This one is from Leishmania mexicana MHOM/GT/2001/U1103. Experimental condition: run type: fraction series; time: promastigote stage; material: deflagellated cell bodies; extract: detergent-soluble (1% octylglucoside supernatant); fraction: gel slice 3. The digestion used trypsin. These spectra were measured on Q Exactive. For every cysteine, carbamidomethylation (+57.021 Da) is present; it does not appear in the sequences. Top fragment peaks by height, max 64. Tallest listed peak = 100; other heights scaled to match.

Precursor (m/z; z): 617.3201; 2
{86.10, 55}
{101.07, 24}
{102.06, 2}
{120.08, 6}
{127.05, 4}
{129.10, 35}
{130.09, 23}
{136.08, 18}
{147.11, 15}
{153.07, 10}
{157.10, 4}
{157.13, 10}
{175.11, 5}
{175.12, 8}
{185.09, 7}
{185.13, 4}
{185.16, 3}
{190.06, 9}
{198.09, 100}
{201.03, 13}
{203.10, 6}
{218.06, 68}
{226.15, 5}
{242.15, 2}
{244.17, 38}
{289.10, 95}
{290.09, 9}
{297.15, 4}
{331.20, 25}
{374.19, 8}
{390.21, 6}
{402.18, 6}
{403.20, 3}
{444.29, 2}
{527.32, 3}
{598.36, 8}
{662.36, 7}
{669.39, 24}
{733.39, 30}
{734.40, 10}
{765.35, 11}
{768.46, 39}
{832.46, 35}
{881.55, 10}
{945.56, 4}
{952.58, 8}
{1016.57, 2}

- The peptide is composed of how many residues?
  Peptide length = 12 residues.

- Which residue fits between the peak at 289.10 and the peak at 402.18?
  Gap: 113.08 | Match: leucine or isoleucine (L/I) | Residue mass: 113.08

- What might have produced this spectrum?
  GCAIVAAM(+15.99)LSPK
Estimated confidence: almost certain
Other contenders: n/a

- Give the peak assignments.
  m/z 147.11: y1
m/z 244.17: y2
m/z 331.20: y3
m/z 444.29: y4
m/z 662.36: y6
m/z 733.39: y7
m/z 832.46: y8
m/z 945.56: y9
m/z 1016.57: y10
m/z 218.06: b2
m/z 289.10: b3
m/z 402.18: b4
m/z 129.10: y1-18
m/z 130.09: y1-17
m/z 226.15: y2-18
m/z 527.32: y5-64
m/z 598.36: y6-64
m/z 669.39: y7-64
m/z 768.46: y8-64
m/z 952.58: y10-64
m/z 190.06: a2
m/z 374.19: a4
m/z 157.10: int. SP-28
m/z 157.13: int. AI-28
m/z 185.09: int. SP
m/z 185.13: int. AI
m/z 242.15: int. VAA
m/z 86.10: L/I immonium

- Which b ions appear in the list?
  b2, b3 and b4.